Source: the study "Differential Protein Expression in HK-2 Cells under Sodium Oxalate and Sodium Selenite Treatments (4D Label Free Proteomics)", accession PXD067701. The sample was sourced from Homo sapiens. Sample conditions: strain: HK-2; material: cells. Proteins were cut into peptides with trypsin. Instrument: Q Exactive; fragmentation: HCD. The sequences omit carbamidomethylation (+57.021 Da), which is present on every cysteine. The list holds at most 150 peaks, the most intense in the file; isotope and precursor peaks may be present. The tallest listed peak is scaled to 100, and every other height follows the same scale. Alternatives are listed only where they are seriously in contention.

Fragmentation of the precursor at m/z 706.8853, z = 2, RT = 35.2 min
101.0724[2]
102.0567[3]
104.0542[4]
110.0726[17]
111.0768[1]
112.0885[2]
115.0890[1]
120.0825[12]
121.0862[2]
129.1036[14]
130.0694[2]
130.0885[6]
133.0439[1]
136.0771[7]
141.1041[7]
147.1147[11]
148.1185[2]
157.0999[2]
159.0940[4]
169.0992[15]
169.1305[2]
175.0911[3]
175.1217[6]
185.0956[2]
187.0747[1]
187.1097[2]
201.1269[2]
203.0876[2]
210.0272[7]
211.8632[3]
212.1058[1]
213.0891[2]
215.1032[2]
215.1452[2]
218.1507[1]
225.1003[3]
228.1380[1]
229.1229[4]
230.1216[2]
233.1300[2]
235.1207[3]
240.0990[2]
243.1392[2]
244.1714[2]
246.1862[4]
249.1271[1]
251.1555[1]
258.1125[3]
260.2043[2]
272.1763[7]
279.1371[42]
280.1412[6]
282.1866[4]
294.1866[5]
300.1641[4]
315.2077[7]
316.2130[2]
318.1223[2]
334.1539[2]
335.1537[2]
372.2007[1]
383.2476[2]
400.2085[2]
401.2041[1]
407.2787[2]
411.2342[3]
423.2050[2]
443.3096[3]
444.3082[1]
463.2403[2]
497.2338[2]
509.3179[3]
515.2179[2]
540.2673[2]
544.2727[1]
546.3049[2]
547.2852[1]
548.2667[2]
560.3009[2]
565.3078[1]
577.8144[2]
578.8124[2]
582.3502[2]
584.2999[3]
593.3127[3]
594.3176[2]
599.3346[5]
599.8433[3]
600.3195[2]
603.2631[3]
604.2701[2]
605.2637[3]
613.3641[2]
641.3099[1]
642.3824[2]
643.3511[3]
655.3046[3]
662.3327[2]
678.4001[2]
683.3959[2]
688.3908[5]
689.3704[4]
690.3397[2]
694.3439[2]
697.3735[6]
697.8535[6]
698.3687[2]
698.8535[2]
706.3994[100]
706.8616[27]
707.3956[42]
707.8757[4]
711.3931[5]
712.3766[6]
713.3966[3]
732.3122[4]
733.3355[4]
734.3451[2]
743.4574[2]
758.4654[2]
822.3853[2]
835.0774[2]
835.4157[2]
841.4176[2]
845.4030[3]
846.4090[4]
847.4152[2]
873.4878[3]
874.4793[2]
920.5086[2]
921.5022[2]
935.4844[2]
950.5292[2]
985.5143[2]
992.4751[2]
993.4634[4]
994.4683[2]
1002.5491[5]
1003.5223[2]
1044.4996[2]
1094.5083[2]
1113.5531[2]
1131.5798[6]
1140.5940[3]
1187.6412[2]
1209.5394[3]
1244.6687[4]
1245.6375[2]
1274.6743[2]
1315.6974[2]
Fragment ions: 147.1147: y1 +K; 246.1862: y2 +V; 383.2476: y3 +H; 546.3049: y4 +Y; 758.4654: y6 +VI; 873.4878: y7 +D; 1002.5491: y8 +E; 1131.5798: y9 +E; 1244.6687: y10 +L; 1315.6974: y11 +A; 169.0992: b2 +PA; 282.1866: b3 +L; 411.2342: b4 +E; 540.2673: b5 +E; 655.3046: b6 +D; 584.2999: b10 2+; 129.1036: y1-H2O; 130.0885: y1-NH3; 985.5143: y8-NH3; 1113.5531: y9-H2O; 141.1041: a2; 102.0567: E immonium; 110.0726: H immonium; 136.0771: Y immonium; 111.0768: H immonium isotope; 148.1185: y1 isotope
Rank 1: PALEEDVIYHVK (near certain)
Chemical formula: C65H101N15O20 | Matched intensity: 20% | Backbone bonds with an ion: 10 of 11 | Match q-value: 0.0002 | From protein: E3 ubiquitin-protein ligase UHRF1 (UHRF1, Q96T88) | Protein positions: 176-187 | Measured neutral mass: 1411.756 Da